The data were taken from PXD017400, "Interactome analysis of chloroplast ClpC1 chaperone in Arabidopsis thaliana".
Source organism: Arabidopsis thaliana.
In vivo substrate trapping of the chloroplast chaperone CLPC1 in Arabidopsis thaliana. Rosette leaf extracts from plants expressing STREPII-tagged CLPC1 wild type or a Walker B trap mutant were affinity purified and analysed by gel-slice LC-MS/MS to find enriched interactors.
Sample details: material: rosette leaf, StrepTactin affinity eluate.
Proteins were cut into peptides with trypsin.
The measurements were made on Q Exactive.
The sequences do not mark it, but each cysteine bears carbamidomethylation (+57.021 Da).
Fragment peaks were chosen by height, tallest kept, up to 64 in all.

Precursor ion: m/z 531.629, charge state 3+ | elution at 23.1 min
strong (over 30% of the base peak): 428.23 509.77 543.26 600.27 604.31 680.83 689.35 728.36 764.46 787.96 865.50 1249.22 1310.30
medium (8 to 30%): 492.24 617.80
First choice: RVGDDGKTIEYLVK (fairly confident, 90%)
PTMs: none
Calculated mass: 1591.8570 Da
Cleavages seen: 6 of 13
Neutral mass: 1591.865 Da
Order not fixed by the main ion series: R1-D4, I9-Y11, L12-K14
Labelled peaks: 428.23 is b4, 543.26 is b5, 600.27 is b6, 617.80 is b11++, 728.36 is b7, 764.46 is y6, 865.50 is y7